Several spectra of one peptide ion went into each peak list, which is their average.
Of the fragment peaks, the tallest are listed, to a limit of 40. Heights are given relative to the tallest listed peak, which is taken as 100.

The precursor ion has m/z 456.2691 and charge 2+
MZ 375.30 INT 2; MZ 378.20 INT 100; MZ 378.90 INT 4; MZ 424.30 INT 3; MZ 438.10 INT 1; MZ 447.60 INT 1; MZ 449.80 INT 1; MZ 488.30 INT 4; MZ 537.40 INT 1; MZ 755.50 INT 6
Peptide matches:
1. GVPGILEAR (probable)
Chemical formula: C40H70N12O12; Theoretical neutral mass: 910.5236 Da; Explained intensity: 94%; Source protein: Copper amine oxidase 1 (cao1, Q9P7F2); Position in protein: 90-98; Species: Schizosaccharomyces pombe; Stretches of unproven order: G1-V2, P3-I5, E7-R9
Marked peaks: 375.30 = y3+, 378.20 = y7++, 424.30 = b5+, 488.30 = y4+, 537.40 = b6+, 755.50 = y7+

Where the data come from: Organism(s): Schizosaccharomyces pombe. Note that fragmentation was by CID. Low-resolution MS/MS; allow 0.5 m/z on fragment masses.